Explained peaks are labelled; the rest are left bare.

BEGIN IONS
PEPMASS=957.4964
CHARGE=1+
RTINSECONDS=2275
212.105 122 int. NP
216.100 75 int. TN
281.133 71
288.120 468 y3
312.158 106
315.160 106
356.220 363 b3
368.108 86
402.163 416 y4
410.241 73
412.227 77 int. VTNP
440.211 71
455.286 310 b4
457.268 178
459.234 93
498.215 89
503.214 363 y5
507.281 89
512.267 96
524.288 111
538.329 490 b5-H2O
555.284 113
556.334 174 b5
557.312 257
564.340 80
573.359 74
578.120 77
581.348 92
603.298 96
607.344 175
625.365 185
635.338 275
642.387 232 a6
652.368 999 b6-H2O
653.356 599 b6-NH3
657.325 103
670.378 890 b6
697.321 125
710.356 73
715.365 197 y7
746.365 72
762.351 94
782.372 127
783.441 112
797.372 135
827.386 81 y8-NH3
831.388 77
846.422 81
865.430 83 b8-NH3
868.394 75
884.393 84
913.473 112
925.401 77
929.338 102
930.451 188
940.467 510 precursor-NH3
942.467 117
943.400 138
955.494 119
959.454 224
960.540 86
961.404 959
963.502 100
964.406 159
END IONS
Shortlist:
#1 LEIVTNPDG (confidence 0.85)
#2 IELVTNPDG (confidence 0.10)
Elemental formula: C41H68N10O16 | Calculated mass: 956.4815 Da | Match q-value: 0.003 | Observed mass: 956.489 Da | Residues the ladder does not order: L1-E2, P7-G9

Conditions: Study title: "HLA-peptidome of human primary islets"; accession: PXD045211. Species of origin: Homo sapiens. Islets lysed by bead beating in IGEPAL buffer; HLA-I complexes immunoprecipitated with W6/32 beads, peptides acid-eluted, 5 kDa filtered, C18 cleaned; nanoElute Aurora C18 60 min gradient on timsTOF SCP, DDA-PASEF. Sample details: material: pancreatic islets; clinical group: non-diabetic donor; treatment: none (untreated); extract: HLA class I-bound peptides (W6/32 immunoprecipitation). The workflow contained no protease digestion step. Spectra from timsTOF SCP.